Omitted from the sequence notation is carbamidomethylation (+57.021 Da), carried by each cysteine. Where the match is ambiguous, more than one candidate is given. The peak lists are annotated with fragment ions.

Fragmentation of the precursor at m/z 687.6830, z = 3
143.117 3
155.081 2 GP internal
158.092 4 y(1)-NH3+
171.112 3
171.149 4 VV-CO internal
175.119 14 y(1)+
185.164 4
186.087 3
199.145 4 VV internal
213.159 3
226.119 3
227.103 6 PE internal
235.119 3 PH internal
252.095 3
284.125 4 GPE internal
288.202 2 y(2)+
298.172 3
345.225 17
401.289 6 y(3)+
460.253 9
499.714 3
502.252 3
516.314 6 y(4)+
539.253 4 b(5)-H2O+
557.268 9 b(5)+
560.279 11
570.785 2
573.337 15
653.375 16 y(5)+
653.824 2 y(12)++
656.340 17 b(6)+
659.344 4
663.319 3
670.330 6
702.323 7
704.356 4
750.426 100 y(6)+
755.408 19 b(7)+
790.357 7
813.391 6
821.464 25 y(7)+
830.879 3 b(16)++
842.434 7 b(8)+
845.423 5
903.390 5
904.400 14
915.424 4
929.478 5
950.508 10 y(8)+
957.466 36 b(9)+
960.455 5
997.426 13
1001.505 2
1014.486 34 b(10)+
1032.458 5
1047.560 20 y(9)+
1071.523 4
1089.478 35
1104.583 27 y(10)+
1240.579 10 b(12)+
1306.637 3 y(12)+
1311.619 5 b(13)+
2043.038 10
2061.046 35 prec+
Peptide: VERGDVVSDGPEAPHDILR
How sure: secure
Mass error: -0.7 ppm | Bond coverage: 14 of 18 | From protein: DNA-directed RNA polymerase subunit beta' (rpoC, A0A7H8UAG5) | Taxon: Enterobacter cloacae | Observed mass: 2060.027 Da | Stretches of unproven order: V1-D5

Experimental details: Sample species: Enterobacter cloacae. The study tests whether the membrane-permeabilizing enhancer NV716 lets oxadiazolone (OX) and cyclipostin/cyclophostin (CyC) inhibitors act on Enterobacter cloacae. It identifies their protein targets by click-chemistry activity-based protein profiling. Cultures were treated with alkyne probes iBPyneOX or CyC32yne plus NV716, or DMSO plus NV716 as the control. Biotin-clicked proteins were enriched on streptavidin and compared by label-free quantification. Conditions of this sample: strain: ATCC 23355; material: cell lysate; extract: streptavidin enrichment of click-labelled proteins. Digestion protease: trypsin. The mass spectrometer used for acquisition was Q Exactive Plus. These are deconvoluted peaks, so an ion of higher charge, the precursor included, can appear at its 1+ m/z.